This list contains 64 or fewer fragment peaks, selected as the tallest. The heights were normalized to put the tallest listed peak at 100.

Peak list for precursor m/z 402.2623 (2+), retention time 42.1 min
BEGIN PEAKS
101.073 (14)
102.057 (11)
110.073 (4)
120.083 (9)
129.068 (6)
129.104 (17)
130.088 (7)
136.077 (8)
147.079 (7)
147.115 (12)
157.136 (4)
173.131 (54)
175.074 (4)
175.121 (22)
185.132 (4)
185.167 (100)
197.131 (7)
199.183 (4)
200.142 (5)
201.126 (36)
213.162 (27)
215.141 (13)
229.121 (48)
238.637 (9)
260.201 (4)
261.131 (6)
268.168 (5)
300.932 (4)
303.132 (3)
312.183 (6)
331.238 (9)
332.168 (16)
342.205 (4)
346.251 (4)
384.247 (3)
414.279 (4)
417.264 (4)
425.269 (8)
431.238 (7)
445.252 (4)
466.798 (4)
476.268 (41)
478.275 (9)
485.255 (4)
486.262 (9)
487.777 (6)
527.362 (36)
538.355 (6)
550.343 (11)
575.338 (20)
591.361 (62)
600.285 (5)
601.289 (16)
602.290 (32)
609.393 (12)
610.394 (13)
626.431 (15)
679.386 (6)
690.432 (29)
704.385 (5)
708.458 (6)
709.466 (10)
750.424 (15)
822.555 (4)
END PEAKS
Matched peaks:
mz,ion
147.115,y1+
260.201,y2+
331.238,y3+
478.275,y4+
591.361,y5+
690.432,y6+
213.162,b2+
129.104,y1-H2O+
130.088,y1-NH3+
414.279,y4-CH4SO+
527.362,y5-CH4SO+
626.431,y6-CH4SO+
185.167,a2+
332.168,LM(ox)A internal
431.238,VLM(ox)A internal
445.252,LM(ox)AI internal
Proposed peptide: IVLM(ox)AIK (0.99)
PTMs: oxidation on M4
Chemical formula: C37H70N8O9S
Mass error: +14.2 ppm
Explained intensity: 40%
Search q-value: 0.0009
Probable co-eluting peptide: IVELAEGFAKK/3 at m/z 402.24, with b3+ 342.205, y3+ 346.251, y5+ 550.343, y6+ 679.386, y7+ 750.424

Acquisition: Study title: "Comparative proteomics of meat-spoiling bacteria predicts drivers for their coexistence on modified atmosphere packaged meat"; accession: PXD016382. Recorded for this sample: material: bacterial cells; medium: meat simulation medium; time: exponential growth phase. Enzyme used for proteolysis: trypsin. Fragment spectra were generated by HCD and measured on Q Exactive HF-X.